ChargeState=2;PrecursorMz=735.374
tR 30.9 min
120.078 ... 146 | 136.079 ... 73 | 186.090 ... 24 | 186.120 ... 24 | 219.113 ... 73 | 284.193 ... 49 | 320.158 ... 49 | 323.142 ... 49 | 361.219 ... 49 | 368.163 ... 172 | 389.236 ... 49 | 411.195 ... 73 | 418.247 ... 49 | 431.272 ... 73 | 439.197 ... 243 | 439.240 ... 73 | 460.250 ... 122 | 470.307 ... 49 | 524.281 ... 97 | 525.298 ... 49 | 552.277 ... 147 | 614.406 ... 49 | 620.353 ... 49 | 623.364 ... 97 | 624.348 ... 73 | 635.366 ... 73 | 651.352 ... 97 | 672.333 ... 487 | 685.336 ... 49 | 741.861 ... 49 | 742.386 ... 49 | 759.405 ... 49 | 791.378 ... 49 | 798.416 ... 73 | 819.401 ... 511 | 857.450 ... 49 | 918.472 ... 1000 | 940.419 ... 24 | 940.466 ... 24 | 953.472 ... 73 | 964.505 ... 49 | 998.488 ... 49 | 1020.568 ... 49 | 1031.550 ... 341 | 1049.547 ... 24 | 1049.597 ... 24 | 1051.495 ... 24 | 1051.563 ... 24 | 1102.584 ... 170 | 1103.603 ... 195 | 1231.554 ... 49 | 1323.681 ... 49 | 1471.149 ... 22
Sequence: YGFAIVFPDTSPR, probability 99%
Mods: none; Calculated monoisotopic mass: 1468.7351 Da; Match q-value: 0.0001; Residues whose order the peaks leave open: Y1-F3, P8-D9, T10-R13
Ion assignments: imm. F = 120.078 | internal FA = 219.113 | b3 = 368.163 | b4 = 439.197 | y4 = 460.250 | b5 = 552.277 | b6 = 651.352 | y6 = 672.333 | b7 = 798.416 | y7 = 819.401 | y8 = 918.472 | y9 = 1031.550 | y10 = 1102.584

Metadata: The sample: organism: Schwanniomyces etchellsii; strain: CECT 11406; material: yeast cells. Cleaved with trypsin. MS/MS acquired on TripleTOF 6600+.